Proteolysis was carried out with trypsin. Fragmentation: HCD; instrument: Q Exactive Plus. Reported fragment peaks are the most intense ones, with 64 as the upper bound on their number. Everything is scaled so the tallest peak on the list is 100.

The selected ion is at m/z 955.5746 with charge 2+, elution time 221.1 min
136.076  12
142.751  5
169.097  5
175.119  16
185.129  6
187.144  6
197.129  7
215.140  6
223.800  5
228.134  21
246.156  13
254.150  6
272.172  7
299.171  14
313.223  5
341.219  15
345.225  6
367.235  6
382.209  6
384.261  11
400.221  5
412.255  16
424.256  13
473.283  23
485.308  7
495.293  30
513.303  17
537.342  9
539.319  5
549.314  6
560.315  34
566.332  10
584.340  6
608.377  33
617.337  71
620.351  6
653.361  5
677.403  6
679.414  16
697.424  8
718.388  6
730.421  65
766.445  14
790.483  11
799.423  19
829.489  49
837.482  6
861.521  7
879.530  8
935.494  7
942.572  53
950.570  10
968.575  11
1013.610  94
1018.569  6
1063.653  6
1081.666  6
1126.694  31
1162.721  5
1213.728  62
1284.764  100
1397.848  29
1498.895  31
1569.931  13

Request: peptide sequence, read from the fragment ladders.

The neutral mass calculated from the precursor m/z 955.5746 and charge 2+ is 1909.135 Da.

Stepping through the y ions from the C-terminus, beginning from water plus a proton (19.018):
y1 175.119: +156.101 = R
y2 246.156: +71.037 = A
y3 345.225: +99.069 = V
y(n) 473.283: +128.058 = perhaps Q, or A + G (order unknown)
y(n) 560.315: +87.032 = S
y(n) 617.337: +57.022 = G
y(n) 730.421: +113.084 = L/I
y(n) 829.489: +99.068 = V
y(n) 942.572: +113.083 = L/I
y(n) 1013.610: +71.038 = A
y(n) 1126.694: +113.084 = L/I
y(n) 1213.728: +87.034 = S
y(n) 1284.764: +71.036 = A
y(n) 1397.848: +113.084 = L/I
y(n) 1498.895: +101.047 = T
y(n) 1569.931: +71.036 = A
Step from the final y ion to the whole peptide (MH+): 340.21 = a stretch that the mass alone does not identify

Take a proton (1.007) as the start and read the b series from the N-terminus:
b(n) 228.134: +227.127 = perhaps A + R, or L/I + N, or Q + V (order unknown)
b(n) 341.219: +113.085 = L/I
b(n) 412.255: +71.036 = A
b(n) 513.303: +101.048 = T
b(n) 697.424: +184.121 = perhaps A + L/I (order unknown)
b(n) 968.575: +271.151 = a stretch that the mass alone does not identify
b(n) 1081.666: +113.091 = L/I

The steps fix (227.127 Da)LATLASLALVLGS(128.058 Da)VAR, where a mass stands for residues that they leave open. Mass does not tell L from I, so L stands for either.

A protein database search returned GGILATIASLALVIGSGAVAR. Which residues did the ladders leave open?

227.127 Da is GGI, whose residues add up to 227.127.
128.058 Da is GA, whose residues add up to 128.059.
The whole peptide comes to 1909.136 Da, against 1909.135 measured.

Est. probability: 0.99
Annotation: 175.119 [y1], 246.156 [y2], 345.225 [y3], 473.283 [y5], 560.315 [y6], 617.337 [y7], 730.421 [y8], 829.489 [y9], 942.572 [y10], 1013.610 [y11], 1126.694 [y12], 1213.728 [y13], 1284.764 [y14], 1397.848 [y15], 1498.895 [y16], 1569.931 [y17], 228.134 [b3], 341.219 [b4], 412.255 [b5], 513.303 [b6], 697.424 [b8], 968.575 [b11], 1081.666 [b12], 495.293 [b6-H2O], 608.377 [b7-H2O], 679.414 [b8-H2O], 766.445 [b9-H2O], 879.530 [b10-H2O], 950.570 [b11-H2O], 1063.653 [b12-H2O], 1162.721 [b13-H2O], 313.223 [a4], 384.261 [a5], 485.308 [a6], 185.129 [internal LA], 187.144 [internal TI-CO], 197.129 [internal TI-H2O], 215.140 [internal TI], 299.171 [internal GAVA]